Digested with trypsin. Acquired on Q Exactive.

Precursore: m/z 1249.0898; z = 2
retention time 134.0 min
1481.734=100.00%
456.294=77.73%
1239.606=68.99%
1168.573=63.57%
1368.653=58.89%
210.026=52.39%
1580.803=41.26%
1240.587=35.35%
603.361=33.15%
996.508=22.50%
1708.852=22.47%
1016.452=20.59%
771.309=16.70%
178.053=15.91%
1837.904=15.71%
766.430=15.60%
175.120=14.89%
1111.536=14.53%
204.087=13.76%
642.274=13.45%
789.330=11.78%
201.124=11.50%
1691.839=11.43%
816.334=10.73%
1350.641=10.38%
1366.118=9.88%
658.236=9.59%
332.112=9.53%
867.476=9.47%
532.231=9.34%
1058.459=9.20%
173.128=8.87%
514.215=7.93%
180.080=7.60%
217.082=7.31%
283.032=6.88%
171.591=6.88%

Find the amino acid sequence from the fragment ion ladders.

Precursor record: m/z 1249.0898 | charge 2+ | neutral mass 2496.165 Da.

y ions, from the C-terminus, starting at water plus a proton (19.018):
y1 175.120: +156.102 = R
y(n) 456.294: +281.174 = a gap, not read here
y(n) 603.361: +147.067 = F
y(n) 766.430: +163.069 = Y
y(n) 867.476: +101.046 = T
y(n) 996.508: +129.032 = E
y(n) 1111.536: +115.028 = D
y(n) 1168.573: +57.037 = G
y(n) 1239.606: +71.033 = A
y(n) 1368.653: +129.047 = E
y(n) 1481.734: +113.081 = L/I
y(n) 1580.803: +99.069 = V
y(n) 1708.852: +128.049 = Q
y(n) 1837.904: +129.052 = E
Whole peptide (MH+) minus the last y ion: 659.27 = a gap, not read here

With a proton (1.007) as the starting point, the b ladder from the N-terminus reads:
b2 201.124: +200.117 = a gap that may be L/I + S, or T + V (this step gives no order)
b(n) 532.231: +331.107 = a gap, not read here
b(n) 789.330: +257.099 = a gap that may be A + W, or C(+57.02) + P, or E + Q (this step gives no order)
b(n) 1016.452: +227.122 = a gap that may be A + R, or L/I + N, or Q + V (this step gives no order)

Across the two ladders, b 532.231 to the complement of y 1837.904: 128.04 = Q

The steps fix {200.117}{331.107}QEQVLEAGDETYF{281.174}R, where a mass stands for residues that they leave open. L is written for L/I.

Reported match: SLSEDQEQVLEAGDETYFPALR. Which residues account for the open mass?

200.117 Da is SL, whose residues add up to 200.116.
331.107 Da is SED, whose residues add up to 331.102.
281.174 Da is PAL, whose residues add up to 281.174.
Its calculated mass is 2496.166 Da, and the precursor gives 2496.165.

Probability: 99%
Peak identities:
175.120: y1
456.294: y4
603.361: y5
766.430: y6
867.476: y7
996.508: y8
1111.536: y9
1168.573: y10
1239.606: y11
1368.653: y12
1481.734: y13
1580.803: y14
1708.852: y15
1837.904: y16
201.124: b2
532.231: b5
789.330: b7
1016.452: b9
1350.641: y12-H2O
1691.839: y15-NH3
514.215: b5-H2O
642.274: b6-H2O
771.309: b7-H2O
173.128: a2
1240.587: p-NH3(2+)
217.082: int(SE)
332.112: int(SED)